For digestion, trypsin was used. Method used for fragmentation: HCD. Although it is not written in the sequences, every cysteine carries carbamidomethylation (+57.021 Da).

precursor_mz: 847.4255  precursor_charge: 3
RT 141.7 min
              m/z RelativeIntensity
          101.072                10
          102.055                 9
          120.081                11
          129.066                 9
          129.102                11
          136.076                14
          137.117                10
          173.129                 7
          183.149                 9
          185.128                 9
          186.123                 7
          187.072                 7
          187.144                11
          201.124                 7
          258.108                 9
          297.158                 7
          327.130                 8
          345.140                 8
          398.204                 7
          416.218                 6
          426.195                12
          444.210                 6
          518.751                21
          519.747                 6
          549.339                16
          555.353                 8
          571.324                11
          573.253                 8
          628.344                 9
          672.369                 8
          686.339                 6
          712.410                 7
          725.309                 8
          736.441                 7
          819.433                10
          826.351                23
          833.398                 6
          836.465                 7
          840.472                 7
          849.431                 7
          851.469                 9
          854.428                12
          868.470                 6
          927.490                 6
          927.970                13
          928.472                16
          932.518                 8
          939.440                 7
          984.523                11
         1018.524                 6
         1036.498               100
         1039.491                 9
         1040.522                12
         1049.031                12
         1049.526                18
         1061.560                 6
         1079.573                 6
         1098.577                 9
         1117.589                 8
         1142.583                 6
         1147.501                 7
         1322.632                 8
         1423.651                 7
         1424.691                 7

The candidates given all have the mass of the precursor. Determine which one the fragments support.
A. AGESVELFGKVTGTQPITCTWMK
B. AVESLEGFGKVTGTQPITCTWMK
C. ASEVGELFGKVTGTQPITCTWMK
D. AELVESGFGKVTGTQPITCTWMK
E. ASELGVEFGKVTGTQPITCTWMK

A, peptide AGESVELFGKVTGTQPITCTWMK.

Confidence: almost certain, 99%
Assignments: 725.309 = y5, 826.351 = y6, 939.440 = y7, 1036.498 = y8, 518.751 = y8(2+), 1322.632 = y11, 1423.651 = y12, 854.428 = y15(2+), 927.970 = y16(2+), 984.523 = y17(2+), 1049.031 = y18(2+), 1098.577 = y19(2+), 129.066 = b2, 258.108 = b3, 345.140 = b4, 444.210 = b5, 573.253 = b6, 686.339 = b7, 833.398 = b8, 1018.524 = b10, 1117.589 = b11, 129.102 = y1-18, 1040.522 = y18-17(2+), 327.130 = b4-18, 426.195 = b5-18, 849.431 = b17-17(2+), 101.072 = a2, 173.129 = int VT-28, 186.123 = int GK, 187.072 = int GE, 201.124 = int VT, 102.055 = Imm-E, 120.081 = Imm-F, 928.472 = y16(2+) iso1, 1049.526 = y18(2+) iso1